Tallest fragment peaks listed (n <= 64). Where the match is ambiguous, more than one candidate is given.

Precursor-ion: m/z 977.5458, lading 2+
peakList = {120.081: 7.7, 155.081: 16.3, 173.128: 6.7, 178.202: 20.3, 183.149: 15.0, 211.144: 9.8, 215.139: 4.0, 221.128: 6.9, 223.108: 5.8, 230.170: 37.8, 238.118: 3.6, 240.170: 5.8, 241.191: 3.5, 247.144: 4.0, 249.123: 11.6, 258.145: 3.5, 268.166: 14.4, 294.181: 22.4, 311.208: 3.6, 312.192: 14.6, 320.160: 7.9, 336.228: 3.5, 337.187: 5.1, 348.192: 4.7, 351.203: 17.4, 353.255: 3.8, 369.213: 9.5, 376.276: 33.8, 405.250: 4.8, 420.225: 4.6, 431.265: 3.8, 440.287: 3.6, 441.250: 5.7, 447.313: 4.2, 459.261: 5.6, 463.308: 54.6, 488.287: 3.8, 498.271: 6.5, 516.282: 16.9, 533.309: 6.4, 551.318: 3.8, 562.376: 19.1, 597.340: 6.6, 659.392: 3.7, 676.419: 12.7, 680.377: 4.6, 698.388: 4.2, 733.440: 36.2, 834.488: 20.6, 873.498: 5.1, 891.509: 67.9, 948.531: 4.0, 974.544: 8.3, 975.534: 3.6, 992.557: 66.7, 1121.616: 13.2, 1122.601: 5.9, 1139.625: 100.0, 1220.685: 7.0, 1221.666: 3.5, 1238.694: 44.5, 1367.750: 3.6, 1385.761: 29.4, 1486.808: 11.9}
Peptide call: SIGPLTFVFTGTGNVSK[TMT6plex]
Reliability: 99%
Alternatives: none close
Chemical formula: C87[13C]4H145N20[15N]O26
Calculated monoisotopic mass: 1953.0774 Da
Precursor error: -0.2 ppm
Share of listed intensity explained: 83%
Bond coverage: 13 of 16
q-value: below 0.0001
Protein match: Alpha-aminoadipic semialdehyde synthase, mitochondrial (Aass, Q99K67)
Taxon: Mus musculus
Neutral mass: 1953.077 Da
Residues the ladder does not order: S1-G3, P4-L5
Peak annotations: 1139.625 y9 | 891.509 y7 | 992.557 y8 | 463.308 y2 | 1238.694 y10 | 230.170 whole tag | 733.440 y5 | 376.276 y1 | 1385.761 y11 | 294.181 int(PLT-H2O) | 834.488 y6 | 562.376 y3 | 155.081 int(GP) | 183.149 int(PL-CO) | 312.192 int(PLT) | 268.166 int(IGP) | 1121.616 y9-H2O | 676.419 y4 | 1486.808 y12 | 249.123 int(TF) | 211.144 int(PL) | 369.213 int(GPLT) | 974.544 y8-H2O | 120.081 immonium F | 1220.685 y10-H2O | 221.128 int(TF-CO) | 173.128 a2 | 1122.601 y9-NH3 | 459.261 int(PLTF) | 337.187 b4-H2O | 873.498 y7-H2O | 348.192 int(TFV) | 698.388 b7-H2O | 215.139 int(LT) | 247.144 int(FV) | 551.318 b6-H2O | 659.392 y4-NH3 | 975.534 y8-NH3 | 1367.750 y11-H2O | 258.145 b3

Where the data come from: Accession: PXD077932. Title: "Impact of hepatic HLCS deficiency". Organism: Mus musculus. Sample details: run type: fraction series; material: liver; genotype: Hlcs floxed; time: 24 h fasted; tmt mix: eGFP-injected control and iCre-injected Hlcs liver knockout; fraction: 12. Digestion: trypsin. The measurements used Orbitrap Fusion Lumos as the mass spectrometer and HCD for fragmentation.